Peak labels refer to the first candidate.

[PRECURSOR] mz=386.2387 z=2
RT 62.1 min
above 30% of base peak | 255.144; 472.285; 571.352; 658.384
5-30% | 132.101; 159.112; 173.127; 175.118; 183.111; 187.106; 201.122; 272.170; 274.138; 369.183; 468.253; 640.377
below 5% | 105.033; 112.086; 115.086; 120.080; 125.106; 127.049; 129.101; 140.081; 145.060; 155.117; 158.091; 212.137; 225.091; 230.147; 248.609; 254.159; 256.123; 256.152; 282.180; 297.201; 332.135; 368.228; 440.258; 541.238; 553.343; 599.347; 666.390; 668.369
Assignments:
175.118	y1
272.170	y2
472.285	y4
571.352	y5
658.384	y6
201.122	b2
158.091	y1-NH3
254.159	y2-H2O
255.144	y2-NH3
368.228	y3-NH3
553.343	y5-H2O
640.377	y6-H2O
183.111	b2-H2O
282.180	b3-H2O
173.127	a2
159.112	int(SV-CO)
187.106	int(SV)
274.138	int(SVS)
112.086	immonium R-NH3
Possible peptides: {"ISVSLPR": "very strong, 99%"}
Elemental formula: C34H62N10O10 | Calculated mass: 770.4650 Da | Mass error: -2.8 ppm | Explained intensity: 82% | Cleavages seen: 5 of 6 | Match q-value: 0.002 | Source protein: Large ribosomal subunit protein uL5 (rplE, P12877) | Position in protein: 104-110 | Species: Bacillus subtilis | Peptide ends: one end was not made by the enzyme

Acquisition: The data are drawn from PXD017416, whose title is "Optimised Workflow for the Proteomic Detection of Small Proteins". Organism: Bacillus subtilis subsp. subtilis str. 168. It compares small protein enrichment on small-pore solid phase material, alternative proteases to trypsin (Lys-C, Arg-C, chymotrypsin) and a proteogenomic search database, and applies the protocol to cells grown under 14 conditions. The proteins underwent trypsin digestion. Tandem mass spectra were obtained by HCD.